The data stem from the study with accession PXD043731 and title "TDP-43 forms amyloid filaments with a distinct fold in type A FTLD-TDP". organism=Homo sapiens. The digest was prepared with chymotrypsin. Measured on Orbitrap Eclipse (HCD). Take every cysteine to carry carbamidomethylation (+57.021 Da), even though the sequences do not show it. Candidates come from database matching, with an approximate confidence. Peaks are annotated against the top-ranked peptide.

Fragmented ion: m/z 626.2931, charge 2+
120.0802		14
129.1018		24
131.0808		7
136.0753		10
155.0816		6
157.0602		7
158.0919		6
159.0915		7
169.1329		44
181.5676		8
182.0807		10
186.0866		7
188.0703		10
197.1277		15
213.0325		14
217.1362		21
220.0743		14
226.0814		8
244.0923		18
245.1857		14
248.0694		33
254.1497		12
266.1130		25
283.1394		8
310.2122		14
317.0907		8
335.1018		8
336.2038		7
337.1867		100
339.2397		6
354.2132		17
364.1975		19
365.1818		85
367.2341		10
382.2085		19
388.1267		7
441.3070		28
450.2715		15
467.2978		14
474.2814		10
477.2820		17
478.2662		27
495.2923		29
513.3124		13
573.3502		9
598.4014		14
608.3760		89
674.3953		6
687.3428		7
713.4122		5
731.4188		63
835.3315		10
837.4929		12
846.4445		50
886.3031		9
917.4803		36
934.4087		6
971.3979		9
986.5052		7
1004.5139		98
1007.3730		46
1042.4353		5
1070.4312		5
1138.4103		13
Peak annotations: 159.0915 W immonium, 220.0743 a2, 244.0923 int. ADG, 248.0694 b2, 317.0907 b3-H2O, 335.1018 b3, 388.1267 b4-H2O, 474.2814 y3, 573.3502 y4, 674.3953 y5, 713.4122 y6-H2O, 731.4188 y6, 846.4445 y7, 917.4803 y8, 934.4087 b9, 986.5052 y9-H2O, 1004.5139 y9
Call: SCSADGTVRLW
Reliability: 70%
Other candidates: SCSADGTVRIW, probability 25%
Leucine and isoleucine cannot be told apart here.